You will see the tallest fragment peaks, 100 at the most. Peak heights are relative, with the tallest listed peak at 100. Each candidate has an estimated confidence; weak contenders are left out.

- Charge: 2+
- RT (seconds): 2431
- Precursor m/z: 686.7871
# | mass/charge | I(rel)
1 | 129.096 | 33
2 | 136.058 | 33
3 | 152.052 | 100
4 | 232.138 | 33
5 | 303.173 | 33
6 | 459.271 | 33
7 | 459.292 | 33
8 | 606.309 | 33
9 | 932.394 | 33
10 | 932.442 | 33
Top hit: EGGVAS(ph)GEM(ox)GVAGR
Chance of being right: 0.90
Modifications: phosphorylation on S6 and oxidation on M9 | Molecular formula: C50H86N17O24PS | Monoisotopic mass: 1371.5490 Da | Share of listed intensity explained: 42% | Backbone bonds with an ion: 4 of 13 | Protein: Uncharacterized protein (CHLRE_14g628900v5, A0A2K3CYJ6) | Organism: Chlamydomonas reinhardtii
Assigned peaks: 232.138: y2; 303.173: y3; 459.271: y5; 606.309: y6; 932.442: y10-H3PO4

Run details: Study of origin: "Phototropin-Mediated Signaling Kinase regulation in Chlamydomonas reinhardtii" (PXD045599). The specimen is from Chlamydomonas reinhardtii. Phosphoproteomics of Chlamydomonas reinhardtii wild type and phototropin mutant cells to find kinases in the phototropin signaling pathway. Cells were dark acclimated and then exposed to blue light. Digestion was done with trypsin. Instrument of acquisition: TripleTOF 5600.